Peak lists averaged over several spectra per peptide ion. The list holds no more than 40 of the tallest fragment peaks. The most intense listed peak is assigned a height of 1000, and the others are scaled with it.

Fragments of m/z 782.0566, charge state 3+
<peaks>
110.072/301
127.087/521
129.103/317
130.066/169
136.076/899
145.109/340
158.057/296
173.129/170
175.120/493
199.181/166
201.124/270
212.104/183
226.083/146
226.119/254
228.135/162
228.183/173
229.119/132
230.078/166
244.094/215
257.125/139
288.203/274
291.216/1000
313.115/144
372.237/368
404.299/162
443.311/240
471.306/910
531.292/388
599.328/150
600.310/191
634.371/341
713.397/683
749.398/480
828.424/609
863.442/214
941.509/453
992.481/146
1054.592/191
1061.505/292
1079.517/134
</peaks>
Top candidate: [iTRAQ4plex]-INVYDNESLLLDLS[Phospho]NELR (99%)
Mods: an iTRAQ 4-plex tag on the N-terminus and phosphorylation on S14
Backbone bonds with an ion: 10 of 17
Labelled peaks: 471.306 b3; 136.076 imm(Y); 713.397 y6-H3PO4; 828.424 y7-H3PO4; 175.120 y1; 749.398 b5; 941.509 y8-H3PO4; 531.292 y4; 372.237 b2; 634.371 b4; 145.109 intact tag; 1061.505 b8-H2O; 288.203 y2; 201.124 int(SL); 443.311 a3; 244.094 int(NE); 863.442 b6; 1054.592 y9-H3PO4; 600.310 y5-H3PO4; 173.129 int(SL-CO); 230.078 int(DN); 992.481 b7; 226.083 int(NE-H2O); 1079.517 b8; 229.119 int(LD)

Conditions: The sample was taken from Plasmodium falciparum. Fragmentation method: HCD.